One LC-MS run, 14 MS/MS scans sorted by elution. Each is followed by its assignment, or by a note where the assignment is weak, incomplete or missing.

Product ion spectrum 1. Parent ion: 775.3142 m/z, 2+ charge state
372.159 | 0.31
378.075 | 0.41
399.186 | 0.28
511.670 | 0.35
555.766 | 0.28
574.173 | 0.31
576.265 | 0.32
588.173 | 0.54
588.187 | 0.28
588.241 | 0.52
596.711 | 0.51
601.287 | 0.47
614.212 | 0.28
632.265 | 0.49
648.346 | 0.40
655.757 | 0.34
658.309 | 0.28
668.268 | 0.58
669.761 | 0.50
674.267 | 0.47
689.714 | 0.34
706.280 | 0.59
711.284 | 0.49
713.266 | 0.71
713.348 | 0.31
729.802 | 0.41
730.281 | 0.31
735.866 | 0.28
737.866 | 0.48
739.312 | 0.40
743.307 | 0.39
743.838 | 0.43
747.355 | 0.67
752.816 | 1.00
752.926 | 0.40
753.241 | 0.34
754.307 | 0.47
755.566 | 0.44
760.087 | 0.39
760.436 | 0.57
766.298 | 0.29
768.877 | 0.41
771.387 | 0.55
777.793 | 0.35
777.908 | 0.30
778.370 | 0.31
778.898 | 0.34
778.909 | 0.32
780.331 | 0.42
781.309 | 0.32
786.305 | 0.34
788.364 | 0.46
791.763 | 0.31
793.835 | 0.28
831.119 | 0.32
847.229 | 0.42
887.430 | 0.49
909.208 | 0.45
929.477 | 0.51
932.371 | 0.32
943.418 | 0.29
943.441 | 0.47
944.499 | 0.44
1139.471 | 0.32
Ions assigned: no assignments
Rank 1: no peptide assigned

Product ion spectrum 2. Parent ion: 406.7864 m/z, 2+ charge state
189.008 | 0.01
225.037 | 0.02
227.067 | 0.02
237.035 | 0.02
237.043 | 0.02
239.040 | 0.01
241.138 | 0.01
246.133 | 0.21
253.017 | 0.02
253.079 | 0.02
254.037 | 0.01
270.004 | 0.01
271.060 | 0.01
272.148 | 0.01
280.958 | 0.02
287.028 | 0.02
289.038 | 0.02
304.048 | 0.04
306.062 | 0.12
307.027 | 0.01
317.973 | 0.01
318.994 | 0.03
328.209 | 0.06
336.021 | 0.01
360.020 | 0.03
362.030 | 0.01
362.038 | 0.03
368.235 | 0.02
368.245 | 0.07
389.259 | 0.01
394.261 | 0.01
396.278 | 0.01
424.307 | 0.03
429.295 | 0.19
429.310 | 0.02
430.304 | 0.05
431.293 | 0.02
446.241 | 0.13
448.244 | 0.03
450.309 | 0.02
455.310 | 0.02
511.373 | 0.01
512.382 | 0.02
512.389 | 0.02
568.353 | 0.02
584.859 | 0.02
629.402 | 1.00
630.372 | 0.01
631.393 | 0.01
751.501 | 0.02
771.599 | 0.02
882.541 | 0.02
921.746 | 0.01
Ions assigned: no assignments
Rank 1: no peptide assigned

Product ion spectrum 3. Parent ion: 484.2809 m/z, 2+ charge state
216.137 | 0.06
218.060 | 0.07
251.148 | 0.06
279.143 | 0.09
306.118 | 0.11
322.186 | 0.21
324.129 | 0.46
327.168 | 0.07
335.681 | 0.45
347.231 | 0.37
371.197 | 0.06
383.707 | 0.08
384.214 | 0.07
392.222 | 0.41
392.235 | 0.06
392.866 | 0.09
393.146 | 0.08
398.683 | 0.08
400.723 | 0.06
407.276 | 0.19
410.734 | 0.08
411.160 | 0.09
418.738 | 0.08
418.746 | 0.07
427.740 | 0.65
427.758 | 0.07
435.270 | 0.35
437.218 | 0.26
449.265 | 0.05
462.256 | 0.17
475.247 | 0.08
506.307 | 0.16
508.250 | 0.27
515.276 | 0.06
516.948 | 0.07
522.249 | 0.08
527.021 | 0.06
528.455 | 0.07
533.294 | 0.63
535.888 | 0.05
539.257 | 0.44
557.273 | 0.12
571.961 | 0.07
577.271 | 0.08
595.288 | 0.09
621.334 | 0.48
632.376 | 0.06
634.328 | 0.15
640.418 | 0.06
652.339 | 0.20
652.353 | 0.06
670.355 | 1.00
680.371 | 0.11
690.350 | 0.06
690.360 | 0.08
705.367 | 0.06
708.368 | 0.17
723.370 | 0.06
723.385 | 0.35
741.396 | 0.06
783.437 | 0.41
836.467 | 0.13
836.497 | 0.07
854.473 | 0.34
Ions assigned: 347.231 y3, 462.256 y4, 533.294 y5, 670.355 y6, 335.681 y6²⁺, 783.437 y7, 392.222 y7²⁺, 854.473 y8, 427.740 y8²⁺, 435.270 b4, 506.307 b5, 621.334 b6, 708.368 b7, 836.467 b8, 418.738 b8²⁺, 515.276 y5-H2O, 652.339 y6-H2O, 327.168 y6-NH3²⁺, 383.707 y7-NH3²⁺, 690.360 b7-H2O, 407.276 a4, 680.371 a7, 216.137 int SK, 322.186 int AIH, 324.129 int HAD, 411.160 int HADS, 437.218 int IHAD
Rank 1: IAIHADSKL
Posterior probability: 99%
Close rivals: none found
Elemental formula: C43H74N12O13; Matched intensity: 68%; Cleavages seen: 8 of 8

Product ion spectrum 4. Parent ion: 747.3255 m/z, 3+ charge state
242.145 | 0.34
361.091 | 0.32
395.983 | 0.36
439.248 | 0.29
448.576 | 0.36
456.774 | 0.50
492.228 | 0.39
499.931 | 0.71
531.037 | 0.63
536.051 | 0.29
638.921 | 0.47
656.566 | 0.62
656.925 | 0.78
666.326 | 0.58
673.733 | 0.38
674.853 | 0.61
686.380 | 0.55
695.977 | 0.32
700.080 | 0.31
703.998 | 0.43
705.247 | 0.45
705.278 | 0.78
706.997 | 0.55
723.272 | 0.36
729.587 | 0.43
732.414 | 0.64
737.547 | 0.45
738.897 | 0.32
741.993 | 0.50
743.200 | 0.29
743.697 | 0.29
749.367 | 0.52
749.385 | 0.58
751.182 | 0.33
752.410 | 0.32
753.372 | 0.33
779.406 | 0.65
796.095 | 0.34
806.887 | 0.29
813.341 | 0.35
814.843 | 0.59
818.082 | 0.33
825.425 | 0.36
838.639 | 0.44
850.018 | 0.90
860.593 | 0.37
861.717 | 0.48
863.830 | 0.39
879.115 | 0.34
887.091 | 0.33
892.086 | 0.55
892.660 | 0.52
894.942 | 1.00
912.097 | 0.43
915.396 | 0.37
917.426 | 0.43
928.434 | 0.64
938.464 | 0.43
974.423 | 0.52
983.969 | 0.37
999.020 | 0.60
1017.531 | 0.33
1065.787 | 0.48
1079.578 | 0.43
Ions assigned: no assignments
Rank 1: unknown

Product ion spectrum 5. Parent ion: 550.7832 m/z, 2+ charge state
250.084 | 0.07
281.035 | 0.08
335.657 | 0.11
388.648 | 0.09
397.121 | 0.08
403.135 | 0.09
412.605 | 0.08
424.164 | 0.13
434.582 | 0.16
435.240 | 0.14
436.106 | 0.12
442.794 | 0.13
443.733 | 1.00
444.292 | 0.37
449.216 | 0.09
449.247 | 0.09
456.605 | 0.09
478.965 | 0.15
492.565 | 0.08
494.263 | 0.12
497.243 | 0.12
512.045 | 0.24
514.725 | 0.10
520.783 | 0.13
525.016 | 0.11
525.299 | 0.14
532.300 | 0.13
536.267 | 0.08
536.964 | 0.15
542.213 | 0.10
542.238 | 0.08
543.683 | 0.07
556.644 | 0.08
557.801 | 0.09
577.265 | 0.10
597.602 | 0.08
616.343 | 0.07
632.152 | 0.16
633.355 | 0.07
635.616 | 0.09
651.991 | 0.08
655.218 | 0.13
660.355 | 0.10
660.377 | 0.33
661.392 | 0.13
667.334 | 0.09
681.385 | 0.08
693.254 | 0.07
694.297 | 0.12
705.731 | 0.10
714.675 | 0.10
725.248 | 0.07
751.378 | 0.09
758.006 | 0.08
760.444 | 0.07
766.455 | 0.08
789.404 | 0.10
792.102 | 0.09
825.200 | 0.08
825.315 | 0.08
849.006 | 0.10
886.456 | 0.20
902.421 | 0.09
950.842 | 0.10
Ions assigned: 444.292 y4, 660.377 y6, 789.404 y7, 886.456 y8, 443.733 y8²⁺, 542.238 b5
Rank 1: DVPETDARVV
Posterior probability: 95%
Close rivals: none found
Elemental formula: C46H77N13O18; Matched intensity: 26%; Cleavages seen: 5 of 9; Organism: Mus musculus

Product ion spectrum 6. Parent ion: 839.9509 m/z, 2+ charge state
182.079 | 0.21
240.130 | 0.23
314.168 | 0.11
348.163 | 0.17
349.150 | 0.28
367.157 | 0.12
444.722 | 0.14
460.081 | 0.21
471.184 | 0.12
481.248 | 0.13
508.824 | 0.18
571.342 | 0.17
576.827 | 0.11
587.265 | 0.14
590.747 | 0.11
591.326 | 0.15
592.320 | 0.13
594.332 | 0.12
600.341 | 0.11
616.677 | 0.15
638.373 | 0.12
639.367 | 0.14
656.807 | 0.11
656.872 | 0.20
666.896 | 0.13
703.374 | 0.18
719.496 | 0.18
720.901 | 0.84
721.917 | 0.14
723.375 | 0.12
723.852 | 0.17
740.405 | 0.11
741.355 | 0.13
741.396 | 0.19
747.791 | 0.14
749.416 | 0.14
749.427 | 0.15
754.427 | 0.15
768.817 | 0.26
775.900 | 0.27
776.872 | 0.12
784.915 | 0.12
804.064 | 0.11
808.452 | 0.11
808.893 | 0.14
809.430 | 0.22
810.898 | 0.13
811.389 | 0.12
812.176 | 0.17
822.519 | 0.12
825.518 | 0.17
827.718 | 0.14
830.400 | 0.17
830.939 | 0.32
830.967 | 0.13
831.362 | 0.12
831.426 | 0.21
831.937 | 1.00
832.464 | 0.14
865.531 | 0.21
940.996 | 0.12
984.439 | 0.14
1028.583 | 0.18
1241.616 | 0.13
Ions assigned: 182.079 y1, 367.157 y3, 775.900 y14²⁺, 638.373 b6, 865.531 b8, 1028.583 b9, 600.341 b11²⁺, 656.872 b12²⁺, 720.901 b13²⁺, 749.416 b14²⁺, 349.150 y3-H2O, 240.130 b2-NH3, 749.427 b7-NH3, 591.326 b11-H2O²⁺, 740.405 b14-H2O²⁺, 830.939 precursor-H2O²⁺, 831.426 precursor-NH3²⁺
Rank 1: KQGPVQKVYNGLQGY
Posterior probability: 99%
Close rivals: none found
Elemental formula: C76H119N21O22; Matched intensity: 34%; Cleavages seen: 8 of 14; Organism: Mus musculus

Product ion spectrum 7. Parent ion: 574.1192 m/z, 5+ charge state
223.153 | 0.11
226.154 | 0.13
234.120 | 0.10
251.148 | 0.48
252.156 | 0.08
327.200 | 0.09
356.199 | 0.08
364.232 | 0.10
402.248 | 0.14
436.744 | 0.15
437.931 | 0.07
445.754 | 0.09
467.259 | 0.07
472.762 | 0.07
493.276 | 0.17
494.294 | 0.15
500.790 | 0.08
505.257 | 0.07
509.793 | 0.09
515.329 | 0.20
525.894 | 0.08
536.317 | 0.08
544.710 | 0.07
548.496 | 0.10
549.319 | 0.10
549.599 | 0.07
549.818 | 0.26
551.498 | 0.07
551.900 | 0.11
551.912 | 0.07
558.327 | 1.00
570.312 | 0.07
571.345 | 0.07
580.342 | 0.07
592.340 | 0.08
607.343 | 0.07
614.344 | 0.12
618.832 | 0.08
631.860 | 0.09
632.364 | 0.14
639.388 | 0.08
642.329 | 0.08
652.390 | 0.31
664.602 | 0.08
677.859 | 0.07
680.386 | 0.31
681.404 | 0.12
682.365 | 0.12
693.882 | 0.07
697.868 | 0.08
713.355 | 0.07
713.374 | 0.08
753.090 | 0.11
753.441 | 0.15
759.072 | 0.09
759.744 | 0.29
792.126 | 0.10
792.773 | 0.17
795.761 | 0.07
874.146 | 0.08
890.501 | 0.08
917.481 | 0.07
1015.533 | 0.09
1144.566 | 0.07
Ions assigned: 402.248 y3, 515.329 y4, 652.390 y5, 753.441 y6, 890.501 y7, 445.754 y7²⁺, 509.793 y8²⁺, 558.327 y9²⁺, 631.860 y10²⁺, 680.386 y11²⁺, 759.072 y19³⁺, 551.498 y23⁵⁺, 251.148 b2, 364.232 b3, 493.276 b4, 592.340 b5, 436.744 y7-H2O²⁺, 500.790 y8-H2O²⁺, 549.319 y9-H2O²⁺, 549.818 y9-NH3²⁺, 223.153 a2, 226.154 int KP, 682.365 int PRNEGK, 632.364 y10²⁺ 13C
Rank 1: LHLEVFSPRNEGKPFPKHTHLVRQ
Posterior probability: 99%
Close rivals: none found
Elemental formula: C131H204N40O33; Matched intensity: 56%; Cleavages seen: 14 of 23; Organism: Mus musculus

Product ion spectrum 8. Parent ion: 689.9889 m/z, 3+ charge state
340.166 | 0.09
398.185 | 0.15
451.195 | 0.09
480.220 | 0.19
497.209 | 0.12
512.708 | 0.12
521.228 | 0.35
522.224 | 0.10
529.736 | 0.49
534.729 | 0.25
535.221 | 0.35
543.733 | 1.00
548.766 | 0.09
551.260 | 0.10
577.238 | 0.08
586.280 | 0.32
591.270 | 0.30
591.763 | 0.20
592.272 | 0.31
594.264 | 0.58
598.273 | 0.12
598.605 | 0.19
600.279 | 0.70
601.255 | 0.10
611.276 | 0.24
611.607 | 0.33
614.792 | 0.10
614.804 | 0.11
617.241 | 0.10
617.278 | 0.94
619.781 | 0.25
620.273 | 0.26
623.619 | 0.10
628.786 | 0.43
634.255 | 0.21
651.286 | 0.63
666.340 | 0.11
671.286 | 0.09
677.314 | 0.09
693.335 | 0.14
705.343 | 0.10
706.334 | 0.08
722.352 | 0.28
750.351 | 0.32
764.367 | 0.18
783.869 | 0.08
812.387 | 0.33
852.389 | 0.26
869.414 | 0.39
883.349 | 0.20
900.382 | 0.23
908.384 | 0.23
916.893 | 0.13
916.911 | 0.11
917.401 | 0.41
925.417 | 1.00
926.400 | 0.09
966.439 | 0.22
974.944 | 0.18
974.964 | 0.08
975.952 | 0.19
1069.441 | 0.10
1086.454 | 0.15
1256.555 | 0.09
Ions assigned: 812.387 y8, 869.414 y9, 900.382 b8, 1086.454 b9, 543.733 b9²⁺, 600.279 b10²⁺, 1256.555 b11, 628.786 b11²⁺, 677.314 b12²⁺, 925.417 b17²⁺, 974.944 b18²⁺, 601.255 y6-NH3, 852.389 y9-NH3, 883.349 b8-NH3, 1069.441 b9-NH3, 534.729 b9-H2O²⁺, 535.221 b9-NH3²⁺, 591.270 b10-H2O²⁺, 591.763 b10-NH3²⁺, 619.781 b11-H2O²⁺, 620.273 b11-NH3²⁺, 916.893 b17-NH3²⁺, 966.439 b18-NH3²⁺, 497.209 int PNNNG, 594.264 int PPNNNG
Rank 1: QNGKDQNDWIGPPNNNGVT
Posterior probability: 90%
Close rivals: none found
Elemental formula: C86H130N28O32; Matched intensity: 50%; Cleavages seen: 7 of 18

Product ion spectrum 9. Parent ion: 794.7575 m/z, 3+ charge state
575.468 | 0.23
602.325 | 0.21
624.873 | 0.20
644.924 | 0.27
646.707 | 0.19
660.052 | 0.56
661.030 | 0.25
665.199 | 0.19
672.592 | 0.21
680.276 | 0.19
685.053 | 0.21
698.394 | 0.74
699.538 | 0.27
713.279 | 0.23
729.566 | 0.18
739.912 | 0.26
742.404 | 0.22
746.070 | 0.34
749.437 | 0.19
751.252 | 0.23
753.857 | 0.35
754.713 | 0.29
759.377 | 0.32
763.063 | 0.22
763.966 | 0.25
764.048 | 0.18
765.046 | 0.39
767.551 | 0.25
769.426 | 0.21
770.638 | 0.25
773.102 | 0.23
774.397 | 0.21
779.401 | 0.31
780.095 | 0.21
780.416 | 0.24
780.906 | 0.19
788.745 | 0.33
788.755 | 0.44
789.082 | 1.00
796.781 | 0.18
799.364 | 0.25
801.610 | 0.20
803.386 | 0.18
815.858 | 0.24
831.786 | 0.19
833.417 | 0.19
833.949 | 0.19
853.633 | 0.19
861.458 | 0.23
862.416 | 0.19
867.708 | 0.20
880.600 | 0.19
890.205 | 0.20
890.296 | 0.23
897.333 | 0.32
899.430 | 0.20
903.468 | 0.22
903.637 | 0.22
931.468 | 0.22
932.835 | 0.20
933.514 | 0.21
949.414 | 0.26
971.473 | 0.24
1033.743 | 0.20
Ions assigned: no assignments
Rank 1: no peptide assigned

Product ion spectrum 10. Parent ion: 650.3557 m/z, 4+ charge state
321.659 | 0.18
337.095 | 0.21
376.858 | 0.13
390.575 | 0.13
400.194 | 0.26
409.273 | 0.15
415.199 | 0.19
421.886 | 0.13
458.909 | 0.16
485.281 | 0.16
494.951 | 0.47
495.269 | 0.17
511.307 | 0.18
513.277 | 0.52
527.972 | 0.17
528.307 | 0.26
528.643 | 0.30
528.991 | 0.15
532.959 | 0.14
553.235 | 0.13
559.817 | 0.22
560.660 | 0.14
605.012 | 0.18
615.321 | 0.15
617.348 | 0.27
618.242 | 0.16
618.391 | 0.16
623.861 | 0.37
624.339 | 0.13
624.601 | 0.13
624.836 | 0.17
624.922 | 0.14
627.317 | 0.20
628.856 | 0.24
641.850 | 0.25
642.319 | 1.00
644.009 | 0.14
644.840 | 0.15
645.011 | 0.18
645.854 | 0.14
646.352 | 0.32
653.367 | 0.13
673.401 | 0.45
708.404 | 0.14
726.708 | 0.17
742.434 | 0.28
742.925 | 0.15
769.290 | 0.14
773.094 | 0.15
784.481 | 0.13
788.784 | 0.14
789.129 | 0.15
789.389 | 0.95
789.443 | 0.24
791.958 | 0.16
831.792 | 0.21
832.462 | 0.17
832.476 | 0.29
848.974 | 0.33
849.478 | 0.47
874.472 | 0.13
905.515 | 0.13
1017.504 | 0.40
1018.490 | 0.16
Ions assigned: 559.817 y9²⁺, 623.861 y10²⁺, 673.401 y11²⁺, 494.951 y12³⁺, 527.972 y13³⁺, 848.974 y14²⁺, 905.515 y15²⁺, 400.194 b3, 513.277 b4, 642.319 b5, 321.659 b5²⁺, 789.389 b6, 1017.504 b8, 627.317 b10²⁺, 788.784 b19³⁺, 831.792 b20³⁺, 495.269 b4-H2O, 485.281 a4, 645.854 precursor-H2O⁴⁺, 528.307 y13³⁺ 13C, 528.643 y13³⁺ 13C2, 849.478 y14²⁺ 13C
Rank 1: RENLEFIDVHVKLPRFKIEES
Posterior probability: 99%
Close rivals: none found
Elemental formula: C118H188N32O34; Matched intensity: 51%; Cleavages seen: 12 of 20; Organism: Mus musculus

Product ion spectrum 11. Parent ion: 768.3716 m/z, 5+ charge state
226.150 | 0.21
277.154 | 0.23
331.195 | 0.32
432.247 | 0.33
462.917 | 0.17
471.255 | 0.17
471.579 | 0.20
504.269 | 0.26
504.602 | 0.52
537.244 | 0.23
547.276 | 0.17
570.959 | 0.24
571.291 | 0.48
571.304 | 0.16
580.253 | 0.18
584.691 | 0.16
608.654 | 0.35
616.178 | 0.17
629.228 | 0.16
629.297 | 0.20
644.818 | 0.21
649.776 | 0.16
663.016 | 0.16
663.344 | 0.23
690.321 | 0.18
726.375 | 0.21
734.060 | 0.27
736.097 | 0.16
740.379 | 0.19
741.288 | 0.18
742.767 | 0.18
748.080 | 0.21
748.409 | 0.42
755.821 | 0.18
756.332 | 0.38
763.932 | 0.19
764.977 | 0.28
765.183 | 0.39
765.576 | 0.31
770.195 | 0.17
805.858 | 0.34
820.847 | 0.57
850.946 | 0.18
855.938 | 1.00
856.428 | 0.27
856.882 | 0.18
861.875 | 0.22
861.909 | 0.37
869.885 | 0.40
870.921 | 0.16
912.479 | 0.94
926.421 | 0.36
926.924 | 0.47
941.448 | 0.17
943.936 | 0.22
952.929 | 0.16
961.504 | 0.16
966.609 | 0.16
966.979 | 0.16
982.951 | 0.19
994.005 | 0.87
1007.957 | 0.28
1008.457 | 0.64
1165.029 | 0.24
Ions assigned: no assignments
Rank 1: none found

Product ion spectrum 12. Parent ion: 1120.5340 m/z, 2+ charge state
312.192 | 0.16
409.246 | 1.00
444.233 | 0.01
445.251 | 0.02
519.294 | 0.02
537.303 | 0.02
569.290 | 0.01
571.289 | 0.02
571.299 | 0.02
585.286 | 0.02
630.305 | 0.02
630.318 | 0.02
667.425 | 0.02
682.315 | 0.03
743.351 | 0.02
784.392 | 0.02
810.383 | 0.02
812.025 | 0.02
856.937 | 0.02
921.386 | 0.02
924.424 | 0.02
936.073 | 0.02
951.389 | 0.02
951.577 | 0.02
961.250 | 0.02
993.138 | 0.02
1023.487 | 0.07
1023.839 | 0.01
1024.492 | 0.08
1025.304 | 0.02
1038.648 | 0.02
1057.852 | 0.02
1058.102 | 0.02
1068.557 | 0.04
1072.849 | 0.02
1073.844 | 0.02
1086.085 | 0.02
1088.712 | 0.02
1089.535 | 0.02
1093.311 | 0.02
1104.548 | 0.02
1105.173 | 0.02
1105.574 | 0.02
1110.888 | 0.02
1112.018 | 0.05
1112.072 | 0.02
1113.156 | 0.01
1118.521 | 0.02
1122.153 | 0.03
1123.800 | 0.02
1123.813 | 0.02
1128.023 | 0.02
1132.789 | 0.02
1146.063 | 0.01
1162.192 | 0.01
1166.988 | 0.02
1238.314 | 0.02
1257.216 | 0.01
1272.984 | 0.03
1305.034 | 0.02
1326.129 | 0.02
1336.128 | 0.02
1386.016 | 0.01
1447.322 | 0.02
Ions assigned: 312.192 y3, 409.246 y4, 537.303 y5, 682.315 b6, 810.383 b7, 924.424 b8, 1023.487 b9, 1112.018 precursor-NH3²⁺, 571.289 int PPFTQ, 1024.492 b9 13C
Rank 1: [Gln->pyro-Glu]-QQPPFTQNVETTEGYQPPPV
Posterior probability: 90%
Close rivals: none found
Elemental formula: C101H146N24O34; Matched intensity: 60%; Cleavages seen: 7 of 19; Organism: Mus musculus

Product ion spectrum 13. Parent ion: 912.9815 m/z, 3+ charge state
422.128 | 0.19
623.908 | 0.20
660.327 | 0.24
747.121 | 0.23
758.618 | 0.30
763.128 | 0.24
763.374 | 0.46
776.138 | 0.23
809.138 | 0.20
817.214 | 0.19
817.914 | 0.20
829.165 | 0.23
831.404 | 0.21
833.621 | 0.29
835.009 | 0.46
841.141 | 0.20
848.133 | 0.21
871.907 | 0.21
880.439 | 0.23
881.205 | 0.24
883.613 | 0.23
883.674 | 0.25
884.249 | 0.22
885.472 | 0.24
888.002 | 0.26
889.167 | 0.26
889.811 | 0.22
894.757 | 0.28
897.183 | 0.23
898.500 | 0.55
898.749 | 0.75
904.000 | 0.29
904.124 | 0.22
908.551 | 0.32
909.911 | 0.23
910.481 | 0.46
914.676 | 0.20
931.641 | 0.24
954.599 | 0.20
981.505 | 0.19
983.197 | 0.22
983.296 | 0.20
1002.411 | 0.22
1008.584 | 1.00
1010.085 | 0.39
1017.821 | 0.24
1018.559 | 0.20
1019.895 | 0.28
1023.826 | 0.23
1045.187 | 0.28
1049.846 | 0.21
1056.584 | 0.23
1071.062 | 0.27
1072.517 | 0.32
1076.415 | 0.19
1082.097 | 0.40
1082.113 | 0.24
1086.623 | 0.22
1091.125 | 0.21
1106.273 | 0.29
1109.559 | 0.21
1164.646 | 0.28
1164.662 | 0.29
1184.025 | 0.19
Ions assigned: no assignments
Rank 1: unknown

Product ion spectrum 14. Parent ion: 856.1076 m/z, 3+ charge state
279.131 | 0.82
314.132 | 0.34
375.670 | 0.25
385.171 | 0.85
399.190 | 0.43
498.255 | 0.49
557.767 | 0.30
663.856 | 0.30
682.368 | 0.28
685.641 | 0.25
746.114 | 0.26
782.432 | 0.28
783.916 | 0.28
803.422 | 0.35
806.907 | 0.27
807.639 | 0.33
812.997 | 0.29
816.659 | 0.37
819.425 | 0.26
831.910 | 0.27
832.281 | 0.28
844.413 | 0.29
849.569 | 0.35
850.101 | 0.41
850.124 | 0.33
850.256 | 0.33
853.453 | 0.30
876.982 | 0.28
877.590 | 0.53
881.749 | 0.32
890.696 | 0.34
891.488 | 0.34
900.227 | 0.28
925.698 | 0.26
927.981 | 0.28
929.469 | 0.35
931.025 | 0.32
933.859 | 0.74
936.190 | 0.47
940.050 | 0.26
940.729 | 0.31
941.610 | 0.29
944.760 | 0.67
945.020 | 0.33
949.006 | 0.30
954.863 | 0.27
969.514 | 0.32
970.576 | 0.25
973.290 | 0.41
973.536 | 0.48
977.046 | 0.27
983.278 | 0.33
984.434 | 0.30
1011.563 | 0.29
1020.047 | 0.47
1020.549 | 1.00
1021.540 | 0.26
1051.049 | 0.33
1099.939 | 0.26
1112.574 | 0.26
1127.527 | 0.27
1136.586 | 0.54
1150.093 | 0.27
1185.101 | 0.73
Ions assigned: 279.131 y2, 1127.527 y9, 969.514 y16²⁺, 1020.047 y17²⁺, 399.190 b4, 1112.574 b10, 850.101 precursor-H2O³⁺, 1020.549 y17²⁺ 13C
Rank 1: PTAEETWLALLTIMDHTVKHPY
Posterior probability: 90%
Close rivals: none found
Elemental formula: C118H180N28O34S; Matched intensity: 17%; Cleavages seen: 6 of 21; Organism: Mus musculus

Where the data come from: The biological source of the sample is Mus musculus. Recorded for this sample: material: pancreas; extract: endogenous peptide extract. No protease step here; the peptides were measured undigested. What were the spectra measured on? timsTOF HT.